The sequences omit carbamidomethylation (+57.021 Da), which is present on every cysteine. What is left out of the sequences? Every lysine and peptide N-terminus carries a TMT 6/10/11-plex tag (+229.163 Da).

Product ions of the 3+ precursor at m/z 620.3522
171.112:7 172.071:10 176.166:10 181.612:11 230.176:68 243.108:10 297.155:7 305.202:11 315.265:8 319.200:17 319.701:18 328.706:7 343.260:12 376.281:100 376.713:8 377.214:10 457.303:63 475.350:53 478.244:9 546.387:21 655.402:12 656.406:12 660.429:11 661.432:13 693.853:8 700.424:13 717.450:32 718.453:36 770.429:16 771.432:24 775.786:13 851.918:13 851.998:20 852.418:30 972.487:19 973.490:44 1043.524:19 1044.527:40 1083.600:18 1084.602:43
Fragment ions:
- y1, 376.281
- y2, 475.350
- y3, 546.387
- y4, 660.429
- y5, 717.450
- b1, 343.260
- b2, 457.303
- b4, 655.402
- b5, 770.429
- b7, 972.487
- b8, 1043.524
- y5-NH3, 700.424
- a1, 315.265
- internal AV, 171.112
- internal GN, 172.071
- internal GNA, 243.108
Plausible peptides:
#1 INPTDSDAVGNAVK: almost certain
PTMs: only the fixed ones
Bond coverage: 11 of 13
Taxon: Escherichia coli
Specificity: one end was not made by the enzyme
Order not shown by the fragments: P3-T4, S6-D7

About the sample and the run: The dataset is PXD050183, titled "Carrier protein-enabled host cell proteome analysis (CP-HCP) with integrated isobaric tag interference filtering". The specimen is from Escherichia coli. DH5-alpha E. coli grown in LB, lysed, trypsin-digested, TMT-labelled and multiplexed with varying carrier proteome and BSA; analysed on Orbitrap Fusion by data-dependent MS2 or SPS-MS3 with real-time search. Sample details: strain: DH5-alpha; material: cell lysate digest; medium: LB broth. Protease for the digest: trypsin. Precursors were fragmented using HCD; instrument: Orbitrap Fusion.